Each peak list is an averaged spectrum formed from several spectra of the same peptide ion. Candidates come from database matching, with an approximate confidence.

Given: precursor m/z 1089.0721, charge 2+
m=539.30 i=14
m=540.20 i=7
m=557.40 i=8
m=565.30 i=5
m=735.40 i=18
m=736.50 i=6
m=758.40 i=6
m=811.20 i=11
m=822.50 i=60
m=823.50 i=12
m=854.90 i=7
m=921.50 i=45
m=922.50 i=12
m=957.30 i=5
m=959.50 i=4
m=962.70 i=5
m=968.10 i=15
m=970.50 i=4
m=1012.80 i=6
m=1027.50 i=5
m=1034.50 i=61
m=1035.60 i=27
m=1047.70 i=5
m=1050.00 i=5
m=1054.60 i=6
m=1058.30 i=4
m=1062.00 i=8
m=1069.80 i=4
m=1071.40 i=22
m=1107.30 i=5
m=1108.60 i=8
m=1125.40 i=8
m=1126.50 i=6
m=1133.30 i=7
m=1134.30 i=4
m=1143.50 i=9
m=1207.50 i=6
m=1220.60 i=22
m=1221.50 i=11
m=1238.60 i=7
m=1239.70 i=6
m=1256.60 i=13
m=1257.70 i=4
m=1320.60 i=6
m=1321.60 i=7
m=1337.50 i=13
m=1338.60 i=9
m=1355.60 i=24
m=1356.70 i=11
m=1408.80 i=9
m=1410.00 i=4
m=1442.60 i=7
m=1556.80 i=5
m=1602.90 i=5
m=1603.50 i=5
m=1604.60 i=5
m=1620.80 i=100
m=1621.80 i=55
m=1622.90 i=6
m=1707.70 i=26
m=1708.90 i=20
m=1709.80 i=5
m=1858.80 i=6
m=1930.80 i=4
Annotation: 565.30 [y5], 735.40 [y7], 822.50 [y8], 921.50 [y9], 1034.50 [y10], 1220.60 [y12], 1321.60 [y13], 1408.80 [y14], 1620.80 [y16], 811.20 [y16^2], 1707.70 [y17], 968.10 [y19^2], 557.40 [b5], 957.30 [b9], 1143.50 [b11], 1256.60 [b12], 1355.60 [b13], 1442.60 [b14], 1858.80 [b18], 1602.90 [y16-H2O], 539.30 [b5-H2O], 1027.50 [b10-NH3], 1125.40 [b11-H2O], 1238.60 [b12-H2O], 1337.50 [b13-H2O], 736.50 [y7 isotope], 823.50 [y8 isotope], 922.50 [y9 isotope], 1035.60 [y10 isotope], 1221.50 [y12 isotope], 1257.70 [b12 isotope], 1356.70 [b13 isotope], 1410.00 [y14 isotope], 1621.80 [y16 isotope]
Match: EINLSPDSTSVIVSGLM[Oxidation]VATK
Est. probability: 0.99
Mods: oxidation on M17
Elemental formula: C93H161N23O34S
Monoisotopic mass: 2176.1297 Da
Matched intensity: 76%
Source protein: Fibronectin (Fn1, P04937)
Position in protein: 1857-1877
Order not shown by the fragments: E1-I2, N3-L4, P6-D7, S10-V11, G15-L16, M17-V18, A19-K21

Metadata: Organism(s): Rattus norvegicus. Spectra were acquired by CID fragmentation. Fragment m/z values are accurate only to about 0.5.